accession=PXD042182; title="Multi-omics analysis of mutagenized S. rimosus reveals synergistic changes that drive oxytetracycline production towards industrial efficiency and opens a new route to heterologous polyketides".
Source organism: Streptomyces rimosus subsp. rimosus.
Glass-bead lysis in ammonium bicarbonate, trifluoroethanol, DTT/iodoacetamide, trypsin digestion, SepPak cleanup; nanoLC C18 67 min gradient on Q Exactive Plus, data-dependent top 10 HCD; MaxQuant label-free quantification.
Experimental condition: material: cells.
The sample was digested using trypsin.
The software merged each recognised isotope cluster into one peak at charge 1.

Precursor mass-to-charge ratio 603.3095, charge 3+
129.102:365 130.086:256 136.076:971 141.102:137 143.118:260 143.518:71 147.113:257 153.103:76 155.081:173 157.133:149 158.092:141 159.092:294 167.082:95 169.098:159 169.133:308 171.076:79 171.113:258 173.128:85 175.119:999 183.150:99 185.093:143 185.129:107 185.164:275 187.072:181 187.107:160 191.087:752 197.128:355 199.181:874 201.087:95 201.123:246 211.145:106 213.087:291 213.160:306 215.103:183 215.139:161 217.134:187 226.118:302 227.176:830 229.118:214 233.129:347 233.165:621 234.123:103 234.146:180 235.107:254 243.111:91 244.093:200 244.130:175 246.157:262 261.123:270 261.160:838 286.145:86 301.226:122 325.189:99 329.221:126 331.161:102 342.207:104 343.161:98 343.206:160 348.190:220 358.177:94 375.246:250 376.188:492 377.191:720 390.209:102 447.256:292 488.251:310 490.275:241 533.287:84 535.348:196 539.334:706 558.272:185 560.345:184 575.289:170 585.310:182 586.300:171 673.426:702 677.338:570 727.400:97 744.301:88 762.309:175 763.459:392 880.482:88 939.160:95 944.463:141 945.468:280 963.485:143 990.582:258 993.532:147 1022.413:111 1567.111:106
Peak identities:
y(1): 147.11
y(2): 234.15
y(3): 348.19
y(4): 447.26
y(5): 560.35
y(6): 673.43
b(7): 762.31
b(9): 1022.41
y(1)-H2O: 129.10
y(1)-NH3: 130.09
y(3)-NH3: 331.16
b(7)-H2O: 744.30
immonium Y: 136.08
Possible identities:
1. MEASLDDPYILIVNSK	99%
Modified residues: none; Chemical formula: C80H130N18O27S; Precursor mass error: -0.4 ppm; Explained intensity: 17%; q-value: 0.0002; Taxon: Streptomyces rimosus; Precursor neutral mass: 1806.907 Da; Order not shown by the fragments: M1-D7, P8-Y9